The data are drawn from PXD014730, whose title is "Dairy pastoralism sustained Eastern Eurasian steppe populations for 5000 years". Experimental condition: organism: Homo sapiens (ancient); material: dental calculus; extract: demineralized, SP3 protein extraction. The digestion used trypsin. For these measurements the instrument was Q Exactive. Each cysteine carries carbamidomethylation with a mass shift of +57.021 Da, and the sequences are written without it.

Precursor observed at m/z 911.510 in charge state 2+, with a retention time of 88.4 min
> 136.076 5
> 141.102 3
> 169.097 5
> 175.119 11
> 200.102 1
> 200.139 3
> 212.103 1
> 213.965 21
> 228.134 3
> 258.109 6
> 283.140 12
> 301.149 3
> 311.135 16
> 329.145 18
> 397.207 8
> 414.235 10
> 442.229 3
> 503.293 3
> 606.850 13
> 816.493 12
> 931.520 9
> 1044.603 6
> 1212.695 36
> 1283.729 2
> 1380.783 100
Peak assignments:
175.119: y1 +R
503.293: y4 +TQV
816.493: y7 +SLI
931.520: y8 +D
1044.603: y9 +L
1212.695: y11 +PA
606.850: y11²⁺
1283.729: y12 +A
1380.783: y13 +P
258.109: b3 +EAG
329.145: b4 +A
442.229: b5 +L
311.135: b4-H2O
301.149: a4
414.235: a5
141.102: internal PA-CO
169.097: internal PA
200.102: internal AGA
200.139: internal QV-CO
228.134: internal QV
397.207: internal PALD
Proposed peptides: {"EAGALPAPALDSLITQVR": 0.99}
Theoretical neutral mass: 1820.9996 Da
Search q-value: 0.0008